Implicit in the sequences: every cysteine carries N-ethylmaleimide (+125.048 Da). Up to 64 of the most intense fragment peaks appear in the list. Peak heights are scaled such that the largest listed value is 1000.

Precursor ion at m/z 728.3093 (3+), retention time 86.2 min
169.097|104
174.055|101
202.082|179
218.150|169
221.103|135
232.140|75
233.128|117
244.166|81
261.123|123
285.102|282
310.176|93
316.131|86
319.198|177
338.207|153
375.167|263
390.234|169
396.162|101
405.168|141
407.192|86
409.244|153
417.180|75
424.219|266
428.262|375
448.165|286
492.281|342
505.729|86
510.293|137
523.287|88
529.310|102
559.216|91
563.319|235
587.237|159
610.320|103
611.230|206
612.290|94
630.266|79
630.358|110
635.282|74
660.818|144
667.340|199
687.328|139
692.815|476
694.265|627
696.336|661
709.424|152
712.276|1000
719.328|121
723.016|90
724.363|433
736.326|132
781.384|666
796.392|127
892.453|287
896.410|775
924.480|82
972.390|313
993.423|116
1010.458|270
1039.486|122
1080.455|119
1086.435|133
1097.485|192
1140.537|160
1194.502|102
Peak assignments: 310.176: y2 +YK, 424.219: y3 +N, 523.287: y4 +V, 610.320: y5 +S, 667.340: y6 +G, 724.363: y7 +G, 781.384: y8 +G, 896.410: y9 +N[Deamidated], 1010.458: y10 +N, 505.729: y10++, 1097.485: y11 +S, 736.326: y14++ +PYN, 285.102: b2 +M[Oxidation]H, 448.165: b3 +Y, 611.230: b4 +Y, 712.276: b5 +T, 405.168: b6++ +P, 972.390: b7 +Y, 1086.435: b8 +N, 587.237: b9++ +S, 407.192: y3-NH3, 993.423: y10-NH3, 1080.455: y11-NH3, 1194.502: y12-NH3, 221.103: b2-CH4SO, 694.265: b5-H2O, 396.162: b6-H2O++, 202.082: int(NS), 233.128: int(PY-CO), 261.123: int(PY), 375.167: int(PYN)
Proposed sequence: M[Oxidation]HYYTPYNSNN[Deamidated]GGGSVNYK [98%]
Mods: oxidation on M1 and deamidation on N11; Elemental formula: C95H131N25O33S; Calculated monoisotopic mass: 2181.9062 Da; Precursor mass error: -0.1 ppm; Share of listed intensity explained: 58%; Bond coverage: 16 of 18; Protein match: Twenty-four, isoform B (tyf, Q9W4M7); Protein's organism: Drosophila melanogaster; Measured neutral mass: 2181.906 Da

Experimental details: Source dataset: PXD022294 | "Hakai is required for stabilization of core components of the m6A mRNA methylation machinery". The analysed material came from Drosophila melanogaster. Peptides were produced with trypsin as the protease. The peptide ions were fragmented by HCD; the mass spectrometer was Q Exactive Plus.